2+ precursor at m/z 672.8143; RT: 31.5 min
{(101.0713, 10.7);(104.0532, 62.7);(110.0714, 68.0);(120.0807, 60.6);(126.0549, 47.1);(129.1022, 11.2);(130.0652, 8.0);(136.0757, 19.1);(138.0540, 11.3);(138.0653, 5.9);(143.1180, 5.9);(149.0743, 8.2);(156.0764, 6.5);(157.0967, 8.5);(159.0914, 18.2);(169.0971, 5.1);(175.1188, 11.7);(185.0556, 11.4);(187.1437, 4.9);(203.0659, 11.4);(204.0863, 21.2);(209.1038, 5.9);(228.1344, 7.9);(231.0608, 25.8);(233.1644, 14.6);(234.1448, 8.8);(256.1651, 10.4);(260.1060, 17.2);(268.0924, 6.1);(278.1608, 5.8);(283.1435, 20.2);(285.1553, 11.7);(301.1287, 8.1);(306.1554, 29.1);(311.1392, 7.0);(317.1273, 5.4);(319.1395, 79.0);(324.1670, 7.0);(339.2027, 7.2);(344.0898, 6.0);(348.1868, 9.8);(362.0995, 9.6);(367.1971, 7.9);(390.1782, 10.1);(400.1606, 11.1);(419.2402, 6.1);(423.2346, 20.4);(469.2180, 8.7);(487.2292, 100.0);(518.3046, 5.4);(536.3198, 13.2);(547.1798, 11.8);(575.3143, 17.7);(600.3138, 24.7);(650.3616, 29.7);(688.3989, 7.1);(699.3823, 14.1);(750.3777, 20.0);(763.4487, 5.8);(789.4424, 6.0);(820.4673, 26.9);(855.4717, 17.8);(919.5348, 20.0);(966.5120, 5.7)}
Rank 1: DDMQGVVLPAHY (very strong)
Modified residues: none
Calculated monoisotopic mass: 1343.6180 Da
Intensity explained: 54%
Bond coverage: 9 of 11
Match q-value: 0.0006
Protein: Larval serum protein 2 (Lsp2, Q24388)
Position in protein: 152-163
Species: Drosophila melanogaster
Cleavage: one end was not made by the enzyme
Order not fixed by the main ion series: H11-Y12
Peak identities: y2 (319.1395), y3 (390.1782), y4 (487.2292), y5 (600.3138), y6 (699.3823), y8 (855.4717), b2 (231.0608), b3 (362.0995), b5 (547.1798), y2-H2O (301.1287), y4-H2O (469.2180), y9-NH3 (966.5120), b3-H2O (344.0898), a2 (203.0659), internal GV-CO (129.1022), internal GV (157.0967), internal PA (169.0971), internal AH (209.1038), internal GVV (256.1651), internal MQ (260.1060), internal QGV (285.1553), internal PAH (306.1554), internal MQG (317.1273), internal LPAH (419.2402), imm Q (101.0713), imm M (104.0532), imm H (110.0714), imm Y (136.0757)

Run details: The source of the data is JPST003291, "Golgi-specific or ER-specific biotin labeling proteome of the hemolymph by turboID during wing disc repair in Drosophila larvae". Species of origin: Drosophila melanogaster. enzyme=trypsin. Peptides were fragmented with HCD and the spectra were recorded on Q Exactive.